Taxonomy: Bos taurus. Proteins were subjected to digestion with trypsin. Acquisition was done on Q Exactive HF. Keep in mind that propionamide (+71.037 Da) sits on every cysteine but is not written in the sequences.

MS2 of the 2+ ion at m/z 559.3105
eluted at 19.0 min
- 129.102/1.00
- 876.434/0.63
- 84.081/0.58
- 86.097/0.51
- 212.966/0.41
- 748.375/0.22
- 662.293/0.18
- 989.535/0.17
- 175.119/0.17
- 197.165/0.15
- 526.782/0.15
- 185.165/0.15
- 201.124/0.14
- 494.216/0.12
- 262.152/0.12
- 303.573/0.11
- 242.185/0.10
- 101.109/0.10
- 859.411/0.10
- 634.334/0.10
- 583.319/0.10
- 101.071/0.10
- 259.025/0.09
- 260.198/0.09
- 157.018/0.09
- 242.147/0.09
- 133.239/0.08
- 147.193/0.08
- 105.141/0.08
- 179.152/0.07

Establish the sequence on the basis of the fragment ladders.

Precursor record: m/z 559.3105 | charge 2+ | neutral mass 1116.606 Da.

y series read C-terminus first; origin at water plus a proton (19.018):
y1 175.119: +156.101 = R
y2 262.152: +87.033 = S
y 634.334: +372.182 = a gap (residues unknown)
y 748.375: +114.041 = N
y 876.434: +128.059 = Q
y 989.535: +113.101 = L/I
From the last y ion to the whole peptide (MH+): 128.08 = K

From these steps alone: KLQN(372.182 Da)SR. L is written for L/I.

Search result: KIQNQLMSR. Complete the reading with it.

372.182 = QLM (calculated 372.183)
The whole peptide comes to 1116.607 Da, against 1116.606 measured.

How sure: almost certain, 99%
Annotation:
m/z 876.434: y7
m/z 84.081: Imm-K-NH3
m/z 86.097: Imm-L/I
m/z 748.375: y6
m/z 989.535: y8
m/z 175.119: y1
m/z 262.152: y2
m/z 242.185: b2
m/z 101.109: a1
m/z 859.411: y7-NH3
m/z 634.334: y5
m/z 101.071: Imm-Q